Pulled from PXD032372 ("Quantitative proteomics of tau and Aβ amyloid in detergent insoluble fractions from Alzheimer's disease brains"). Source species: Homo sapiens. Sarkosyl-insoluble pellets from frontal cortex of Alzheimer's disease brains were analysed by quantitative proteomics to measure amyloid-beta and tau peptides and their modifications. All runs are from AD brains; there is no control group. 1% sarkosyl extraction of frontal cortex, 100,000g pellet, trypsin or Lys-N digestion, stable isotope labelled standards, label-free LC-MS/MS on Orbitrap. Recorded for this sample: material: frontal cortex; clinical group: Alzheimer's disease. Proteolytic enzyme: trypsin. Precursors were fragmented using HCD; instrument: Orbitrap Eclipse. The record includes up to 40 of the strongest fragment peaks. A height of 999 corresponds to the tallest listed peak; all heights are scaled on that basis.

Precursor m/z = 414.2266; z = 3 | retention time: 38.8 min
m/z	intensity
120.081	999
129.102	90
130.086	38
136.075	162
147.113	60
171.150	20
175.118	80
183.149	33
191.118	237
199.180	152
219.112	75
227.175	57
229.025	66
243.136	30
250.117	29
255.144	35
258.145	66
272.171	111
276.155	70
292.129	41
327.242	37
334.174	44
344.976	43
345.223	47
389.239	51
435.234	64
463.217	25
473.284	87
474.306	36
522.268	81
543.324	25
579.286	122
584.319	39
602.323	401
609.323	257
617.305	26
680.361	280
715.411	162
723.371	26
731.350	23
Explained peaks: 175.12 y1 +R; 272.17 y2 +P; 435.23 y3 +Y; 522.27 y4 +S; 579.29 y5 +G; 327.24 b3 +KVV; 474.31 b4 +F; 255.14 y2-NH3; 543.32 b5-H2O; 334.17 int. VFS; 120.08 imm F; 136.08 imm Y
Peptide candidates:
1. KVVFSTGSYPR (near certain)
PTMs: none; Formula: C57H89N15O16; Calculated mass: 1239.6612 Da; Matched intensity: 41%; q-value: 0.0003; From protein: Gamma-aminobutyric acid receptor subunit beta-2 (GABRB2, P47870); Protein positions: 221-231; Taxon: Homo sapiens; Residues the ladder does not order: K1-V3, S5-T6